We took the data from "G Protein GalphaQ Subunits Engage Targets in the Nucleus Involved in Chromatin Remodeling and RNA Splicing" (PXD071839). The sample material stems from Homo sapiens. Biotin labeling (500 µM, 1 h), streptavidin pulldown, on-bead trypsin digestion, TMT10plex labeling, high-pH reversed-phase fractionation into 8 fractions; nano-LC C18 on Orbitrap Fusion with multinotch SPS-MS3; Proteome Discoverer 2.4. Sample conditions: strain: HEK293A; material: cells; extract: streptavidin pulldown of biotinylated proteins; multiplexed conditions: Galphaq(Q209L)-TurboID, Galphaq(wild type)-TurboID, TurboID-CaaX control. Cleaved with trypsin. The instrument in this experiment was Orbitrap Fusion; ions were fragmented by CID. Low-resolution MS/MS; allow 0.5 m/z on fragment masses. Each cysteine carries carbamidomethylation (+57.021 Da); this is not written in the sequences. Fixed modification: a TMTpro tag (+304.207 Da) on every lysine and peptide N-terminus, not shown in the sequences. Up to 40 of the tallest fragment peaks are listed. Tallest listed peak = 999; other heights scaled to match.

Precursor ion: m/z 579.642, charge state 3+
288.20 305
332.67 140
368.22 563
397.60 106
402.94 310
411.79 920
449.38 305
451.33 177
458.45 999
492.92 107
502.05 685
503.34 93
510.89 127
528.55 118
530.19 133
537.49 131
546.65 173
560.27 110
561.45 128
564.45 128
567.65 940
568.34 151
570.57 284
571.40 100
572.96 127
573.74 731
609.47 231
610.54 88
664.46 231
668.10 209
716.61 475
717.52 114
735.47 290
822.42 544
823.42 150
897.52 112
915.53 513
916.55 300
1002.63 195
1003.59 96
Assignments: y2 at 288.20 | b2 at 449.38 | b8-18^2 at 451.33 | y9^2 at 458.45 | y10-18^2 at 492.92 | b9^2 at 510.89 | y11-18^2 at 528.55 | y11^2 at 537.49 | y12^2 at 572.96 | b12-18^2 at 609.47 | b5 at 664.46 | b13^2 at 668.10 | b14-18^2 at 716.61 | b6 at 735.47 | b7 at 822.42 | b7 13C at 823.42 | y9 at 915.53 | y9 13C at 916.55 | y10 at 1002.63 | y10 13C at 1003.59
Best hit: SGSGAASPTGSAVDIR
Match probability: 0.99
Mods: only the fixed ones | Molecular formula: C65[13C]7H122N20[15N]2O27 | Backbone bonds with an ion: 8 of 15 | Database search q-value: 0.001 | Measured neutral mass: 1735.904 Da | Specificity: one end was not made by the enzyme